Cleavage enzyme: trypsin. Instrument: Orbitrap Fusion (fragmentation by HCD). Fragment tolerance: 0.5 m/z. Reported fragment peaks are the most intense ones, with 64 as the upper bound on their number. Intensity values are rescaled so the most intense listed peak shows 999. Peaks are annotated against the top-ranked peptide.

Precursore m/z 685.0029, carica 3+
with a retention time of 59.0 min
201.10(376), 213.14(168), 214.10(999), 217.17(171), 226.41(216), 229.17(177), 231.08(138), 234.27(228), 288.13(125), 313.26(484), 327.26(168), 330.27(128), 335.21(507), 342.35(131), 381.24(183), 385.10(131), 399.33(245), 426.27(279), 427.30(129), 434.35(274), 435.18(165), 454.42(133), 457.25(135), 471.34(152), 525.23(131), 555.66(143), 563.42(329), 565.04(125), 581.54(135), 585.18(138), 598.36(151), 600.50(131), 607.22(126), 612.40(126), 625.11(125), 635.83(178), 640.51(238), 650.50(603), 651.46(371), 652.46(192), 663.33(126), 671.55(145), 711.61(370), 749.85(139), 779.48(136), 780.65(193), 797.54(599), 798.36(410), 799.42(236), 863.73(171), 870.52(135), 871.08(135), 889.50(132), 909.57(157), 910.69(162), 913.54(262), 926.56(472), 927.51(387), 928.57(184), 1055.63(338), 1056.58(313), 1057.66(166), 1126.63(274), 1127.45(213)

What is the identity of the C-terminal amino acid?
Residue: lysine (K).

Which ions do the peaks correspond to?
214.10 b2; 217.17 y2-17; 234.27 y2; 313.26 b3; 335.21 y3; 399.33 y7^2; 426.27 b4; 434.35 y4; 563.42 y5; 640.51 b6; 650.50 y6; 711.61 b7; 779.48 y7-18; 797.54 y7; 871.08 y16^2; 909.57 b9-18 or y8-17; 910.69 b17^2; 926.56 y8; 1055.63 y9; 1126.63 y10; 1127.45 y10 13C

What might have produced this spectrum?
VNVIVDASEAEEFSEVTSK [99%]

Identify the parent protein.
Coatomer subunit gamma (At4g34450, Q0WW26), residues 685 to 703.

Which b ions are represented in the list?
b2, b3, b4, b6, b7 and b17.

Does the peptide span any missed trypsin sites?
No missed sites.